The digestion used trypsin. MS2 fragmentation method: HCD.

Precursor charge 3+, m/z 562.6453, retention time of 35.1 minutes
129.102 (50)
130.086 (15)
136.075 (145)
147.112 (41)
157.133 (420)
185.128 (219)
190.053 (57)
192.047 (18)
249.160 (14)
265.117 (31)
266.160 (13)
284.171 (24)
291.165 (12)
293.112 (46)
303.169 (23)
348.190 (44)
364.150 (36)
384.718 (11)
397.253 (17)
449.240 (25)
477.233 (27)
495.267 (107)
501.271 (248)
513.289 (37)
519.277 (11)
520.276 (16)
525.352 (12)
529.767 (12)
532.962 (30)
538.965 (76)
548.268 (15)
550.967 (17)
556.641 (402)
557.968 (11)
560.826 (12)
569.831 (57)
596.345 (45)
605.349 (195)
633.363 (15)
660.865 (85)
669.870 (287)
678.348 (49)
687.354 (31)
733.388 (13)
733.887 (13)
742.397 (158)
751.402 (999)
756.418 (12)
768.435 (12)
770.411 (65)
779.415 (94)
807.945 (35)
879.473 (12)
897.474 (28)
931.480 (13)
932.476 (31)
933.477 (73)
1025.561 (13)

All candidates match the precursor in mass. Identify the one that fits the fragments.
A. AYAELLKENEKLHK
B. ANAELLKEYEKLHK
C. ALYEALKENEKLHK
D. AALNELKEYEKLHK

Answer: C (ALYEALKENEKLHK). Matched b and y ion counts: 14 for A, 6 for B, 20 for C and 6 for D.

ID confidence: 0.99
Explained peaks:
- 129.102: y1-H2O
- 130.086: y1-NH3
- 136.075: immonium Y
- 147.112: y1
- 157.133: a2
- 185.128: b2
- 265.117: internal YE-CO
- 266.160: y2-H2O
- 284.171: y2
- 293.112: internal YE
- 348.190: b3
- 364.150: internal YEA
- 384.718: y6^2
- 397.253: y3
- 449.240: y7^2
- 477.233: b4
- 501.271: y12^3
- 513.289: y8^2
- 520.276: a5
- 525.352: y4
- 538.965: y13^3
- 548.268: b5
- 556.641: p-H2O^3
- 560.826: y9-H2O^2
- 569.831: y9^2
- 596.345: y10-H2O^2
- 605.349: y10^2
- 660.865: y11-H2O^2
- 669.870: y11^2
- 742.397: y12-H2O^2
- 751.402: y12^2
- 768.435: y6
- 770.411: b13^2
- 807.945: y13^2
- 879.473: y7-H2O
- 897.474: y7
- 1025.561: y8